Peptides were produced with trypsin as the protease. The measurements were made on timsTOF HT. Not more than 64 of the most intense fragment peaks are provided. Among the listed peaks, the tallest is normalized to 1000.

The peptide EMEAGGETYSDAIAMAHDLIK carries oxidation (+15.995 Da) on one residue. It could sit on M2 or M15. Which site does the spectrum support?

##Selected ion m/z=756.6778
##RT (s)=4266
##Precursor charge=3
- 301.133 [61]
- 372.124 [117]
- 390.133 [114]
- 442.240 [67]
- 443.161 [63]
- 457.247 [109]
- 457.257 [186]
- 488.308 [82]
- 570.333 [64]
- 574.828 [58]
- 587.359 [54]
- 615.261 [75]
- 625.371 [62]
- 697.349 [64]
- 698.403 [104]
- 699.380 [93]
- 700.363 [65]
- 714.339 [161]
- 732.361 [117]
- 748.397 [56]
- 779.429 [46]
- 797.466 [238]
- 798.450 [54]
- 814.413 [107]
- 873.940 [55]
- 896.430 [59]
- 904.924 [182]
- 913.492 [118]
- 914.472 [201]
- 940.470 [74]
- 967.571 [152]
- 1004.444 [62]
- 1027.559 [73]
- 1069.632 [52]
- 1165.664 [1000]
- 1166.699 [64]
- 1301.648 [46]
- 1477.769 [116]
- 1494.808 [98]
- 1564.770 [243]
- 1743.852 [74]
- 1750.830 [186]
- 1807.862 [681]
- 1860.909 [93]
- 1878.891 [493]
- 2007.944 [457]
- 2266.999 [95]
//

Site: M15. Peptide: EMEAGGETYSDAIAM(+15.99)AHDLIK. The evidence from y17 at 1807.862, y18 at 1878.891 and y19 at 2007.944 fits M15 and not M2.

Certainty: firm, 99%
What each peak is: 372.124 [b3-H2O], 390.133 [b3], 443.161 [b4-H2O], 488.308 [y4], 625.371 [y5], 700.363 [y13-CH4SO^2+], 732.361 [y13^2+], 914.472 [y8], 1027.559 [y9], 1564.770 [y14], 1743.852 [y17-CH4SO], 1750.830 [y16], 1807.862 [y17], 1878.891 [y18], 2007.944 [y19]